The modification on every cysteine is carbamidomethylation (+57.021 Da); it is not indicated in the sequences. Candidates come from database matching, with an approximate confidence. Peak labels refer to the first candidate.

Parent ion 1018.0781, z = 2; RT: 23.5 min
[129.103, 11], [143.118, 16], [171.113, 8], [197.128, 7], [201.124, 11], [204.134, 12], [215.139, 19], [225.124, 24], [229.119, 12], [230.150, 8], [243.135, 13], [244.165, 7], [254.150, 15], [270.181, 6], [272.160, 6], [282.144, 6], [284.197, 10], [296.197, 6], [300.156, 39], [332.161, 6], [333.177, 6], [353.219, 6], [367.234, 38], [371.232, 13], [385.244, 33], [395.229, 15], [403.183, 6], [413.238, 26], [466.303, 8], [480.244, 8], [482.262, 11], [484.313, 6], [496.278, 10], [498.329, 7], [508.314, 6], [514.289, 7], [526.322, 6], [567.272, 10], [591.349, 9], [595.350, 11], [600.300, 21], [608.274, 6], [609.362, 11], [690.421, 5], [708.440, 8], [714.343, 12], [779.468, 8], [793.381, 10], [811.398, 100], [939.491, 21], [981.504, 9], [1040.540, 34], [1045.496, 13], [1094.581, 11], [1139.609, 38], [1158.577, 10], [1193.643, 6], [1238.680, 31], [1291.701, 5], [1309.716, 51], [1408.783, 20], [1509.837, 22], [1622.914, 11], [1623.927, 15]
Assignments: y2 (204.134), y3 (333.177), y4 (480.244), y5 (567.272), y6 (714.343), y7 (811.398), y8 (939.491), y9 (1040.540), y10 (1139.609), y11 (1238.680), y12 (1309.716), y13 (1408.783), y14 (1509.837), y15 (1622.914), b2 (243.135), b3 (300.156), b4 (413.238), b5 (526.322), y1-H2O (129.103), y7-H2O (793.381), y12-H2O (1291.701), b2-H2O (225.124), b3-H2O (282.144), b4-H2O (395.229), b5-H2O (508.314), b6-H2O (609.362), b8-H2O (779.468), a2 (215.139), a3 (272.160), a4 (385.244), a5 (498.329), LG-CO internal (143.118), LG internal (171.113), TV internal (201.124), TK internal (230.150), VAV internal (270.181), LGI internal (284.197), PFS internal (332.161), TVAV internal (371.232), PFSFE internal (608.274), y15+i (1623.927)
Candidate: ELGILTVAVVTKPFSFEGK (99%)
Mods: none
Formula: C96H155N21O27
Monoisotopic mass: 2034.1401 Da
Cleavages seen: 16 of 18
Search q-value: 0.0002
Species: Vibrio cholerae
Probable second peptide in the scan: VESSLDFVIAM(+15.99)LNPDGSPK (2+, m/z 1018.01): b2 (229.119), y2 (244.165), b4 (403.183), y6 (600.300), y10 (1045.496), y11 (1158.577)

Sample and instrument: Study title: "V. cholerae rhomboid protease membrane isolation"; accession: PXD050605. Source species: Vibrio cholerae O1 biovar El Tor str. N16961. Sample details: strain: N16961; material: membrane fraction; fraction: gel band 10. Enzymatic digestion was performed using trypsin. Spectrometer: Orbitrap Fusion Lumos.